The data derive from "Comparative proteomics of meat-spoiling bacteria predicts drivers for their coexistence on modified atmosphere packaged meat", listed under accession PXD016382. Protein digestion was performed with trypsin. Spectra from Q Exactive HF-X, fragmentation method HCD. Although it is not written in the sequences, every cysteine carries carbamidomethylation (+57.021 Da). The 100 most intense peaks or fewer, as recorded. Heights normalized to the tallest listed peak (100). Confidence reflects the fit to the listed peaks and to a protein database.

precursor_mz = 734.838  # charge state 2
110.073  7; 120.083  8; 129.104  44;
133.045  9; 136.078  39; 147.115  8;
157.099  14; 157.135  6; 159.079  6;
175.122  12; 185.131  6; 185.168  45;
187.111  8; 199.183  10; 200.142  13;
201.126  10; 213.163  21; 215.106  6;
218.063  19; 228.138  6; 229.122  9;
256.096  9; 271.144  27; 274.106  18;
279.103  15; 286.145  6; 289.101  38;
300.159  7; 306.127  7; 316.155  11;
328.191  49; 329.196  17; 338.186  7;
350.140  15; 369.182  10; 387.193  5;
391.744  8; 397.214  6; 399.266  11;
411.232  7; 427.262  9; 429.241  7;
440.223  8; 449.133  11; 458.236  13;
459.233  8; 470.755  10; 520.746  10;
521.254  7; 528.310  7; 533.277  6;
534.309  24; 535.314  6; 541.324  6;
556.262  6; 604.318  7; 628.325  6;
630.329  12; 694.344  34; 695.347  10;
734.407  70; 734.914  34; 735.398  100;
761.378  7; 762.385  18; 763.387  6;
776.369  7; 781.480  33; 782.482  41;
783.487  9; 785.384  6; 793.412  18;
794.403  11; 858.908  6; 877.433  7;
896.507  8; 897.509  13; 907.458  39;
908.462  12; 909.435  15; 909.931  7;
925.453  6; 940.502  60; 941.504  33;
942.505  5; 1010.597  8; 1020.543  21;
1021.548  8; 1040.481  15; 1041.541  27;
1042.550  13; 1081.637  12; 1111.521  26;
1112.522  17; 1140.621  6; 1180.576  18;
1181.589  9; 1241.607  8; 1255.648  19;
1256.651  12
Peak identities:
133.045 → a1
136.078 → Y immonium
175.122 → y1
218.063 → b2
289.101 → b3
338.186 → y2
397.214 → y6++
449.133 → b4
534.309 → y4
535.314 → y4 isotope
694.344 → y5
695.347 → y5 isotope
793.412 → y6
907.458 → y7
908.462 → y7 isotope
1020.543 → y8
1021.548 → y8 isotope
1180.576 → y9
1181.589 → y9 isotope
Candidate sequences:
* CGACLNVCPVYR	confident, 99%
Chemical formula: C60H97N19O18S3; Monoisotopic mass: 1467.6421 Da; Protein match: Component of an iron-sulfur oxidase (lutB, A0A1D2KNF7); Position in protein: 316-327; Taxon: Brochothrix thermosphacta; Order not shown by the fragments: C1-G2, P9-V10
Likely interfering peptide: VIDVTPGSFYNKK (2+), giving y1 147.115, b2 213.163, b3 328.191, b4 427.262, b5 528.310, y8 940.502, y10 1140.621, y11 1255.648